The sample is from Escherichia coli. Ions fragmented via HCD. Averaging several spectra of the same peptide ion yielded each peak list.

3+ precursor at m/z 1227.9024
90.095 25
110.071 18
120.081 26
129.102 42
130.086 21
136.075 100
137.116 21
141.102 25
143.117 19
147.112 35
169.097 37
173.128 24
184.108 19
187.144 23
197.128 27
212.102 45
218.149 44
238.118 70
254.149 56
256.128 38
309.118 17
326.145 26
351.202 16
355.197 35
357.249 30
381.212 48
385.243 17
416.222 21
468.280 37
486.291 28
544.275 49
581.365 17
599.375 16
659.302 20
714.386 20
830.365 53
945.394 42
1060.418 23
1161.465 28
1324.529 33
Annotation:
ion	m/z
Y immonium	136.075
PAS-H2O internal	238.118
b3-H2O	254.149
y7	830.365
y4	544.275
y3	381.212
NP internal	212.102
y2	218.149
y1-H2O	129.102
y8	945.394
PAS internal	256.128
PA internal	169.097
b5-H2O	468.280
y1	147.112
y11	1324.529
a4	357.249
y10	1161.465
b5	486.291
b2-H2O	197.128
PA-CO internal	141.102
a2	187.144
y9	1060.418
y1-NH3	130.086
y5	659.302
NP-CO internal	184.108
b4	385.243
b6-H2O	581.365
b6	599.375
Top candidate: LTGITLSTEAATDTGGTNPASIEGVYTDN[+0.9840]GNDYYAK, probability 90%
Mods: deamidation on N29
Elemental formula: C157H241N39O63
Share of listed intensity explained: 79%
From protein: Flagellin (fliC, P04949)
Protein positions: 200-235